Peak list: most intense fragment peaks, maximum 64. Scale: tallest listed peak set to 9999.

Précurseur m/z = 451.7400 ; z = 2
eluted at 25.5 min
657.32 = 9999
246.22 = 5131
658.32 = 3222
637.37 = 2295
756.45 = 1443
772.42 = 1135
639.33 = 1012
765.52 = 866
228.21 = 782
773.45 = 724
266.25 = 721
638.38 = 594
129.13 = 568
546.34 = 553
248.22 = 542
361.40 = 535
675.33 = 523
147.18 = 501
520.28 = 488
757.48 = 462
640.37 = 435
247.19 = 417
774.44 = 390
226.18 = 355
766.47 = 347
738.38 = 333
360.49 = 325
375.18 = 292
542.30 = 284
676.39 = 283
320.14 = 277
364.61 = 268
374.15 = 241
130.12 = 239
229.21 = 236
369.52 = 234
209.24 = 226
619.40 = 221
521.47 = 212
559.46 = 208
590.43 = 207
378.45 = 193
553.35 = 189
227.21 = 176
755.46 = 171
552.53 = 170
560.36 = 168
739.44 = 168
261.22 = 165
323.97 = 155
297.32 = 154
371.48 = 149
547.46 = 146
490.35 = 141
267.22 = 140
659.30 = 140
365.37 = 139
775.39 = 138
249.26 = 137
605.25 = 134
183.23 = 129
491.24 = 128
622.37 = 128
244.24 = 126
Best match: HKFEDVK, probability 99%
Mods: none
Monoisotopic mass: 901.4658 Da
Precursor error: -0.4 ppm
Species: Bdellovibrio bacteriovorus
Neutral mass: 901.465 Da
Stretches of unproven order: F3-E4
Fragment assignments:
657.32 = 9999 b5
246.22 = 5131 y2
658.32 = 3222 b5 isotope
637.37 = 2295 y5
756.45 = 1443 b6
772.42 = 1135 ?
639.33 = 1012 b5-H2O
765.52 = 866 y6
228.21 = 782 y2-H2O
773.45 = 724 ?
266.25 = 721 b2
638.38 = 594 y5 isotope
129.13 = 568 y1-H2O
546.34 = 553 ?
248.22 = 542 b2-H2O
361.40 = 535 y3
675.33 = 523 ?
147.18 = 501 y1
520.28 = 488 ?
757.48 = 462 b6 isotope
640.37 = 435 ?
247.19 = 417 ?
774.44 = 390 ?
226.18 = 355 ?
766.47 = 347 y6 isotope
738.38 = 333 b6-H2O
360.49 = 325 ?
375.18 = 292 ?
542.30 = 284 b4
676.39 = 283 ?
320.14 = 277 ?
364.61 = 268 ?
374.15 = 241 ?
130.12 = 239 ?
229.21 = 236 ?
369.52 = 234 ?
209.24 = 226 ?
619.40 = 221 y5-H2O
521.47 = 212 ?
559.46 = 208 ?
590.43 = 207 ?
378.45 = 193 ?
553.35 = 189 ?
227.21 = 176 ?
755.46 = 171 ?
552.53 = 170 ?
560.36 = 168 ?
739.44 = 168 ?
261.22 = 165 ?
323.97 = 155 ?
297.32 = 154 ?
371.48 = 149 ?
547.46 = 146 ?
490.35 = 141 ?
267.22 = 140 ?
659.30 = 140 ?
365.37 = 139 ?
775.39 = 138 ?
249.26 = 137 ?
605.25 = 134 ?
183.23 = 129 ?
491.24 = 128 ?
622.37 = 128 ?
244.24 = 126 ?

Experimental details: Experimental condition: organism: Bdellovibrio bacteriovorus; material: cells; extract: sucrose gradient top fraction (soluble cytosolic proteins); method: LTQ Orbitrap Velos, CID, 120 min stepped gradient. For digestion, trypsin was used. MS/MS fragmentation: CID. Fragments were measured at unit resolution, so match them within 0.5 m/z.